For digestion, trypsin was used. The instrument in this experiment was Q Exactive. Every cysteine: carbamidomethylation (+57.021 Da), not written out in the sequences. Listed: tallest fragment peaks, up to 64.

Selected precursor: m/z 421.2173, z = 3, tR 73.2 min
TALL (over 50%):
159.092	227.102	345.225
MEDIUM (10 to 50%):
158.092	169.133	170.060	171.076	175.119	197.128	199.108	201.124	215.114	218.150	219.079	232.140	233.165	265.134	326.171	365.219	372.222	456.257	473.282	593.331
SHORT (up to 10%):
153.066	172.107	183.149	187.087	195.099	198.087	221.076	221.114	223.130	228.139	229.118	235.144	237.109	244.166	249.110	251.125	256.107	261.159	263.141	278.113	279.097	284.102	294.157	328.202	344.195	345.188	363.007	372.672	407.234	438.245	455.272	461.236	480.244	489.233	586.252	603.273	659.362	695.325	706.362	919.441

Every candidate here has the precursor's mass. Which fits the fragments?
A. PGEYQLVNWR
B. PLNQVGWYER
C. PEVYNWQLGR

Candidate C. The number of matched b and y ions is 2 for A, 1 for B and 9 for C.

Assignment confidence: 0.99
Fragment annotation:
159.092: immonium W
345.225: y(3)
227.102: b(2)
456.257: y(4)-NH3
473.282: y(4)
326.171: b(3)
232.140: y(2)
199.108: a(2)
175.119: y(1)
215.114: y(2)-NH3
201.124: EV-CO internal
158.092: y(1)-NH3
455.272: y(4)-H2O
603.273: b(5)
489.233: b(4)
229.118: EV internal
586.252: b(5)-NH3
235.144: VY-CO internal
919.441: y(7)-NH3
461.236: a(4)
659.362: y(5)
278.113: YN internal
263.141: VY internal